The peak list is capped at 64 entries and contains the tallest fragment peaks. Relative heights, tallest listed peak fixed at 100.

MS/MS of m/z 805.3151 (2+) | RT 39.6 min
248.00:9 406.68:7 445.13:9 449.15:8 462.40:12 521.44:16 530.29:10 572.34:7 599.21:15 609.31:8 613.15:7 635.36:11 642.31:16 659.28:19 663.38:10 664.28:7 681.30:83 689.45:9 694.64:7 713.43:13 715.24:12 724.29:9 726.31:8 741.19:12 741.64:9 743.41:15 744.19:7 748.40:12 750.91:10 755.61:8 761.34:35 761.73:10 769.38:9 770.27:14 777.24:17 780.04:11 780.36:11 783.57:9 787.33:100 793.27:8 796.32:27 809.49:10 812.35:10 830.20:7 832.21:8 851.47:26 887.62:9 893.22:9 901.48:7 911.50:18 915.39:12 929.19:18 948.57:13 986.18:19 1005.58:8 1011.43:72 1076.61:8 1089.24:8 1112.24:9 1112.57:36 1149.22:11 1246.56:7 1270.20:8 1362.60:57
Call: SC(+57.02)SYTC(+57.02)AVC(+57.02)TSDAK (99%)
PTMs: carbamidomethylation on C2, carbamidomethylation on C6 and carbamidomethylation on C9
Molecular formula: C62H100N18O26S3
Theoretical neutral mass: 1608.6218 Da
Share of listed intensity explained: 38%
From protein: EML-like second beta-propeller domain-containing protein (AB1Y20_022749, A0AB34JKH3)
Order not shown by the fragments: S3-Y4, C9-K14
Peak identities:
248.00 9 b2+
406.68 7 unassigned
445.13 9 unassigned
449.15 8 unassigned
462.40 12 unassigned
521.44 16 unassigned
530.29 10 unassigned
572.34 7 unassigned
599.21 15 b5+
609.31 8 unassigned
613.15 7 unassigned
635.36 11 unassigned
642.31 16 unassigned
659.28 19 unassigned
663.38 10 y6-H2O+
664.28 7 unassigned
681.30 83 y6+
689.45 9 unassigned
694.64 7 unassigned
713.43 13 unassigned
715.24 12 unassigned
724.29 9 unassigned
726.31 8 unassigned
741.19 12 b6-H2O+
741.64 9 unassigned
743.41 15 unassigned
744.19 7 unassigned
748.40 12 unassigned
750.91 10 unassigned
755.61 8 unassigned
761.34 35 unassigned
761.73 10 y13++
769.38 9 unassigned
770.27 14 unassigned
777.24 17 unassigned
780.04 11 unassigned
780.36 11 y7+
783.57 9 unassigned
787.33 100 unassigned
793.27 8 unassigned
796.32 27 p-H2O++
809.49 10 unassigned
812.35 10 b7-H2O+
830.20 7 b7+
832.21 8 unassigned
851.47 26 y8+
887.62 9 unassigned
893.22 9 unassigned
901.48 7 a8+
911.50 18 unassigned
915.39 12 unassigned
929.19 18 unassigned
948.57 13 unassigned
986.18 19 unassigned
1005.58 8 unassigned
1011.43 72 y9+
1076.61 8 unassigned
1089.24 8 unassigned
1112.24 9 unassigned
1112.57 36 y10+
1149.22 11 unassigned
1246.56 7 unassigned
1270.20 8 unassigned
1362.60 57 y12+

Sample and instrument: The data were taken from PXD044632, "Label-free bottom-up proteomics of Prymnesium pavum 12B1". Material from Prymnesium parvum was analysed. Sample details: strain: 12B1; material: lyophilized cell pellet; extract: tryptic peptides (urea/SDS lysate). Protein digestion was performed with trypsin. Mass spectrometer Orbitrap Fusion, fragmentation CID. Expect fragment mass errors of up to 0.5 m/z.